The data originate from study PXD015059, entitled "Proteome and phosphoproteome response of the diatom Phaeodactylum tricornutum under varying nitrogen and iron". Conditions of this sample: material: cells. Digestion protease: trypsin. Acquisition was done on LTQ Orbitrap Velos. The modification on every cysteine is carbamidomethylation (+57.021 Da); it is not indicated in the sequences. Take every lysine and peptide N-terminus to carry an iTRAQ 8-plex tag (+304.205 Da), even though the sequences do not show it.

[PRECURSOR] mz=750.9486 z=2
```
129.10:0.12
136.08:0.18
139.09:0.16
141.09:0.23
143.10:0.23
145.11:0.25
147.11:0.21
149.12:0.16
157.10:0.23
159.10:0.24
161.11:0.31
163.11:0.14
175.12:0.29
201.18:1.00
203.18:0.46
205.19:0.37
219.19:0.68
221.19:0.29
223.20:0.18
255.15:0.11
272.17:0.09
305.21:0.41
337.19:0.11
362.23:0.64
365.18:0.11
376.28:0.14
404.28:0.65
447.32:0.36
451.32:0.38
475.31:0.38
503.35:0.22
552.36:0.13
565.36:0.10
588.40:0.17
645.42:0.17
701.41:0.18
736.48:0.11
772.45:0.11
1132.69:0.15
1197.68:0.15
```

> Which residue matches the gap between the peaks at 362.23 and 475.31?
It works out to 113.08, which fits leucine or isoleucine (L/I) (residue mass 113.08).

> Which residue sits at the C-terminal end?
The residue is lysine (K).

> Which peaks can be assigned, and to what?
ion	m/z
b1	362.23
cleaved tag	305.21
y1	451.32
b2	475.31
a2	447.32
Y immonium	136.08
b3	588.40
b4	645.42
y2	565.36

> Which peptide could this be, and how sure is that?
GILGYQNK, 99%